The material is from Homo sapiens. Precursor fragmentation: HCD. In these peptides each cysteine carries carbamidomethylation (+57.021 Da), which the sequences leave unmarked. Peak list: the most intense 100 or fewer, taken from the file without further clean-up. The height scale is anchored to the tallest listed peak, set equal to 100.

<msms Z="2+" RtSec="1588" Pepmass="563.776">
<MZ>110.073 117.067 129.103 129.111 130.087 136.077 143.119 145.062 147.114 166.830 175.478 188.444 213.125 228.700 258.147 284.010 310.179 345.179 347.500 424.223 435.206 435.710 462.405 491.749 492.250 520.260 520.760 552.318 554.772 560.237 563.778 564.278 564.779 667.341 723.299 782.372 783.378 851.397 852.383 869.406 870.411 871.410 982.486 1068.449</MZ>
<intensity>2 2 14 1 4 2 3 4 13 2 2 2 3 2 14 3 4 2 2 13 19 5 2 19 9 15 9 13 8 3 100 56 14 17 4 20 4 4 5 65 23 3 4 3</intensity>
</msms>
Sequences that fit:
* SGLSDDKNYK, probability 99%
Modifications: none
Calculated mass: 1125.5302 Da
Intensity explained: 93%
Source protein: BAG family molecular chaperone regulator 5 (BAG5, Q9UL15)
Organism: Homo sapiens
Precursor neutral mass: 1125.537 Da
Assigned peaks:
precursor++ 563.78
y7 869.41
precursor++ iso1 564.28
y7 iso1 870.41
y6 782.37
y8++ 491.75
y7++ 435.21
y5 667.34
y9++ 520.26
b3 258.15
y1-H2O 129.10
precursor++ iso2 564.78
y4 552.32
y3 424.22
y1 147.11
y9++ iso1 520.76
y8++ iso1 492.25
precursor-H2O++ 554.77
y7++ iso1 435.71
y7-NH3 852.38
y6 iso1 783.38
y1-NH3 130.09
b2 145.06
y2 310.18
y8 982.49
y7-H2O 851.40
y7 iso2 871.41
immonium Y 136.08
b4 345.18
a2 117.07